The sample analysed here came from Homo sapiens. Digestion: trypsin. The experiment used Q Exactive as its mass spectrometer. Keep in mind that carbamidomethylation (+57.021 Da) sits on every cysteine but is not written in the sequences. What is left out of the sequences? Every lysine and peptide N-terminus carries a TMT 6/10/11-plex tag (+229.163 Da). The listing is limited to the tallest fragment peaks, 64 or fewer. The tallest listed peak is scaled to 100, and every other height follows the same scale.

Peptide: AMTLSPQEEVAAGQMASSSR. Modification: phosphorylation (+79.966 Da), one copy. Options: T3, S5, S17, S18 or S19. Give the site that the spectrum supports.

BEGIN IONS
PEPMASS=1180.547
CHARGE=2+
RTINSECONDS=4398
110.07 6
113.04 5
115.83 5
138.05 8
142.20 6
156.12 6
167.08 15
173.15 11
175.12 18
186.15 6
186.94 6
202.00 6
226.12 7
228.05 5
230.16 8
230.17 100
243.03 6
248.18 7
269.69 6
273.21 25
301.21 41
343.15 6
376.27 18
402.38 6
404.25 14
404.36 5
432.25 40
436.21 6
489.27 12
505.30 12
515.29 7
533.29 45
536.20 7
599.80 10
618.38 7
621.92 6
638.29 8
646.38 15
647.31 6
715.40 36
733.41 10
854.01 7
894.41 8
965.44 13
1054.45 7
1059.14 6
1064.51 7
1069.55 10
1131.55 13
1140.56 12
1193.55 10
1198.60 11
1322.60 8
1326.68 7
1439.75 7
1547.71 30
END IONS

A modification at S5 accounts for b3 at 533.29 and b4 at 646.38, whereas one at T3 does not. Modification at S5 explains y10 at 965.44, y12 at 1193.55 and y15 at 1547.71; modification at S17 does not. What is seen for y10 at 965.44, y12 at 1193.55 and y15 at 1547.71 fits S5 and does not fit S18. The modification is on S5: AMTLS[+79.9663]PQEEVAAGQMASSSR.

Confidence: very strong
Matched peaks: whole tag (230.17) | b3 (533.29) | b1 (301.21) | b2 (432.25) | b5-H3PO4 (715.40) | y15 (1547.71) | a1 (273.21) | y1 (175.12) | b4 (646.38) | a2 (404.25) | y10 (965.44) | precursor-H3PO4^2+ (1131.55) | a3 (505.30) | b9-H3PO4 (1198.60) | y12 (1193.55) | b8-H3PO4 (1069.55) | y13 (1322.60) | y9 (894.41) | y6 (638.29) | a4 (618.38) | b3-H2O (515.29) | internal PQ (226.12) | y11 (1064.51) | y4 (436.21)